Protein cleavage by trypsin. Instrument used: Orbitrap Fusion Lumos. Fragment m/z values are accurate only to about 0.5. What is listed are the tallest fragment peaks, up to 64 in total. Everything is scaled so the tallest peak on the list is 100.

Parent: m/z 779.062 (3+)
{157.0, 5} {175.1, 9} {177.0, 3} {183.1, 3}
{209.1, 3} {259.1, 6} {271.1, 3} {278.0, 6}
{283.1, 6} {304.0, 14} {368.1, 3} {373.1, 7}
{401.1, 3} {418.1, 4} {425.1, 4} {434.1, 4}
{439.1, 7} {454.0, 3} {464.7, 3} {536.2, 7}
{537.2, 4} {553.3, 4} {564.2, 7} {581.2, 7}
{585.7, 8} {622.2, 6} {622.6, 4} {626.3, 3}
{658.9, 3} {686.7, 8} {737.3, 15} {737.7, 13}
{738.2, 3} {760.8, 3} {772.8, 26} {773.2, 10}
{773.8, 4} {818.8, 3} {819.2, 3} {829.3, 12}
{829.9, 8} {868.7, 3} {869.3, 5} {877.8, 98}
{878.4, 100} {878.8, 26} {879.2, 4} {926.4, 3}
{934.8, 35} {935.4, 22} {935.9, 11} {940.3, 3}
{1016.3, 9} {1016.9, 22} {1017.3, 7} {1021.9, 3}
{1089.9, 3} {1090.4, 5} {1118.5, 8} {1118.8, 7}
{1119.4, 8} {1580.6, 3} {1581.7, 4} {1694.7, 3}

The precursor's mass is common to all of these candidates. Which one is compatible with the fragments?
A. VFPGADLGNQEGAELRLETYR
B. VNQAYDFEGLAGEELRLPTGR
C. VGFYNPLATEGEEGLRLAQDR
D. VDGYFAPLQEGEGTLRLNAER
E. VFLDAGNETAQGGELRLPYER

VGFYNPLATEGEEGLRLAQDR, listed as C.

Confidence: 99%
Peak annotations:
y1	175.1
b3	304.0
y3-NH3	401.1
y3	418.1
y8^2	464.7
b5-NH3	564.2
b5	581.2
y16^3	585.7
y11^2	622.2
y12^2	686.7
y13^2	737.3
y14^2	772.8
y15^2	829.3
y16^2	878.4
y17^2	934.8
y18^2	1016.9
y19^2	1089.9
y20^2	1118.5